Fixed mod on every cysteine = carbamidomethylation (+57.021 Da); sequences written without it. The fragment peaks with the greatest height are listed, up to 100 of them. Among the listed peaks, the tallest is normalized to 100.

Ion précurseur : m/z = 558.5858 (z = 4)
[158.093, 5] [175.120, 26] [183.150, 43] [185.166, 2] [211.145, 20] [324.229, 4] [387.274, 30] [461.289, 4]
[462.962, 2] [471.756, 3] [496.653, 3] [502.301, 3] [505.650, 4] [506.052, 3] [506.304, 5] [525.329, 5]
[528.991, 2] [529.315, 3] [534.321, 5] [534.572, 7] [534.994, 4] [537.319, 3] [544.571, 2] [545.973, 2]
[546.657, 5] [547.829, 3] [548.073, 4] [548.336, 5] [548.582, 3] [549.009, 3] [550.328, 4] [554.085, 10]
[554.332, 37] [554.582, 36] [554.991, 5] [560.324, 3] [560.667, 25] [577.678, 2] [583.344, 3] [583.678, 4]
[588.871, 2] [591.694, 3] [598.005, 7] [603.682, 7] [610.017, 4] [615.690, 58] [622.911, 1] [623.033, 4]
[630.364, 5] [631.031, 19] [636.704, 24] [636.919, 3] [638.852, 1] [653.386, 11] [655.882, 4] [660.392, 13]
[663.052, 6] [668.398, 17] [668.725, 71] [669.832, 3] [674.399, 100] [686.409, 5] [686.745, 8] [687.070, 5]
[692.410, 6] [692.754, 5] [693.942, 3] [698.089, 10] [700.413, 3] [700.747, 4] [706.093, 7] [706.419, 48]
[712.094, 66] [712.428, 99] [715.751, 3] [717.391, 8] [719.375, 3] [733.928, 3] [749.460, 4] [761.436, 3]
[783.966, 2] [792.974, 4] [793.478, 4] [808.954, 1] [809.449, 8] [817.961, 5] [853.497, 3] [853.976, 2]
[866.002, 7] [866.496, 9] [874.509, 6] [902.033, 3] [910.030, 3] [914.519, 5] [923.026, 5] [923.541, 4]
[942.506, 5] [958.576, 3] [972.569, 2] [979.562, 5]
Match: PLLVEGRRVRLPQSAGDLVR
ID confidence: 99%
Matched intensity: 65%
Bonds covered: 16 of 19
Protein: Protein N-terminal asparagine amidohydrolase (NTAN1, Q96AB6)
Order not fixed by the main ion series: G6-R7, V9-R10, A15-G16
Labelled peaks:
158.093 y_1-NH3
175.120 y_1
183.150 a_2
211.145 b_2
324.229 b_3
387.274 y_3
461.289 b_8²⁺
462.962 b_12³⁺
471.756 y_9²⁺
502.301 y_4
505.650 b_13³⁺
506.052 y_18⁴⁺
506.304 y_18⁴⁺ M+1
534.321 y_19⁴⁺
534.572 y_19⁴⁺ M+1
554.085 parent-H2O⁴⁺
554.332 parent-NH3⁴⁺
554.582 parent-NH3⁴⁺ M+1
560.667 y_15³⁺
588.871 b_10²⁺
603.682 y_16³⁺
615.690 b_17³⁺
630.364 y_6
636.704 y_17³⁺
653.386 b_18³⁺
655.882 y_12²⁺
674.399 y_18³⁺
686.409 b_19³⁺
686.745 b_19³⁺ M+1
693.942 b_12²⁺
712.094 y_19³⁺
712.428 y_19³⁺ M+1
717.391 y_7
733.928 y_13²⁺
749.460 b_13-NH3²⁺
792.974 b_14-NH3²⁺
793.478 b_14-NH3²⁺ M+1
914.519 b_17-NH3²⁺
923.026 b_17²⁺
942.506 y_9

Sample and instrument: Sample source (organism): Homo sapiens. Peptides were generated by digestion with trypsin. Fragmentation method: HCD.